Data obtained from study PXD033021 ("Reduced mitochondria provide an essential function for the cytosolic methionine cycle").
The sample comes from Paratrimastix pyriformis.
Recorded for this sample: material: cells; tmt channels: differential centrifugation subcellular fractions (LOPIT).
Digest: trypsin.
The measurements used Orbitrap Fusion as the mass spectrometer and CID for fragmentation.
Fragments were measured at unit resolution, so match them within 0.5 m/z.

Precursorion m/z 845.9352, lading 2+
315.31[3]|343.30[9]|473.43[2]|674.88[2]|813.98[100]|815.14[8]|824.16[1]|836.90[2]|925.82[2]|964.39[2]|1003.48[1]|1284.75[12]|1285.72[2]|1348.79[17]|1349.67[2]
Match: [TMT6plex]-IPTM[Oxidation]GWAFGFYR
ID confidence: fairly high, 90%
Other candidates: none
Monoisotopic mass: 1689.8540 Da
Explained intensity: 21%
Bond coverage: 2 of 11
Protein match: BOS complex subunit TMEM147 (PAPYR_3786, A0ABQ8UTJ4)
Protein positions: 97-108
Taxon: Paratrimastix pyriformis
Neutral mass: 1689.856 Da
Ions assigned:
m/z 315.31: a1
m/z 343.30: b1
m/z 836.90: p-H2O++
m/z 1003.48: y8
m/z 1348.79: y11
m/z 1349.67: y11 isotope